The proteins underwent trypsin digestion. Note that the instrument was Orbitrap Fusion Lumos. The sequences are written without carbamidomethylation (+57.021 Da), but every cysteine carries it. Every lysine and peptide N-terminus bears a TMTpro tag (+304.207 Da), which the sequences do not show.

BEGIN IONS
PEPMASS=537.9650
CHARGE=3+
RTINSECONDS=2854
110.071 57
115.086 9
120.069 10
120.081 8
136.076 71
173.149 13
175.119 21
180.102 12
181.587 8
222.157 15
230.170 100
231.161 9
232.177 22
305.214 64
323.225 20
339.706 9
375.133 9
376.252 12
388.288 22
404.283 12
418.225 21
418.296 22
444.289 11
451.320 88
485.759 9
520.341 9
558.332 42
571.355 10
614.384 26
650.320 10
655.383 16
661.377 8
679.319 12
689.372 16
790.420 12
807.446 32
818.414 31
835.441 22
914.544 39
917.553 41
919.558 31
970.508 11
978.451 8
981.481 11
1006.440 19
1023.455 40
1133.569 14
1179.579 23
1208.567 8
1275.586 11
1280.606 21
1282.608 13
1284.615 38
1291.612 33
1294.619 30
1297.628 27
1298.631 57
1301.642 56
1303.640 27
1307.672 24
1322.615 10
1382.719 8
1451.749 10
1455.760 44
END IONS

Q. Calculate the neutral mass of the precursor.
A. M = (m/z − 1.00728) × 3 = 1610.873 Da.

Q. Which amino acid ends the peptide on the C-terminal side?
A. Lysine, i.e. K.

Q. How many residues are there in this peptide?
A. A total of 7 residues.

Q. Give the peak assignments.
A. {"y1": 451.320, "immonium Y": 136.076, "cleaved tag": 305.214, "b2-NH3": 558.332, "a4": 807.446, "b4-NH3": 818.414, "y2": 614.384, "b4": 835.441, "b4^2": 418.225, "b3-NH3": 689.372, "y6-H2O": 1133.569, "b5-NH3": 981.481, "int. NME": 375.133, "b1^2": 231.161}

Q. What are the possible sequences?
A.
#1 RNMEYYK (confidence 99%)

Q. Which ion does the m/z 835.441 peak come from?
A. The signal at m/z 835.441 corresponds to b4, namely the first 4 residues (RNME), charge 1+.